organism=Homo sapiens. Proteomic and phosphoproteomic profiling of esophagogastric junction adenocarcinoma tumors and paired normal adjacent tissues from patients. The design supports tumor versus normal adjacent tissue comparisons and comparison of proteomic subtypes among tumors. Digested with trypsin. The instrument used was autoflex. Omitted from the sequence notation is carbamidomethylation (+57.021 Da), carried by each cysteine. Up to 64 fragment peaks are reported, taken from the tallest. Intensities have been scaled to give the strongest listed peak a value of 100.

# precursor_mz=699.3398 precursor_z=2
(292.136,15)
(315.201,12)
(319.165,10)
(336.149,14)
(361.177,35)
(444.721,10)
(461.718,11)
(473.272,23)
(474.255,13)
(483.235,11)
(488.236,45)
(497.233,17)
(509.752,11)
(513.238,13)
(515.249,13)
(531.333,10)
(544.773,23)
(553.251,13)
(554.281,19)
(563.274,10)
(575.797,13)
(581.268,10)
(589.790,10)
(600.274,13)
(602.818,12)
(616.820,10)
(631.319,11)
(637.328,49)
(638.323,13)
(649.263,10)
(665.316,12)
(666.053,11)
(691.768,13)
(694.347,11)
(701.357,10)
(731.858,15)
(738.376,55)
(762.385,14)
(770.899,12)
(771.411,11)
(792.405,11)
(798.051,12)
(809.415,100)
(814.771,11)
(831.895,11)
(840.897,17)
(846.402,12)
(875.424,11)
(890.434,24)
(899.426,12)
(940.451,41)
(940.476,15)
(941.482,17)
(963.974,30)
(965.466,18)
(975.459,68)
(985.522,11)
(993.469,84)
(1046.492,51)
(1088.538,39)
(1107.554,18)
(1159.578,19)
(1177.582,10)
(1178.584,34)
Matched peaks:
  292.136 y3
  473.272 b4
  762.385 b7
  993.469 b10
  1177.582 b12
  975.459 b10-H2O
  1088.538 b11-H2O
  1159.578 b12-H2O
Best match: LPYVTMGSGSLAAM
Confidence in the match: moderate
Neutral mass: 1396.665 Da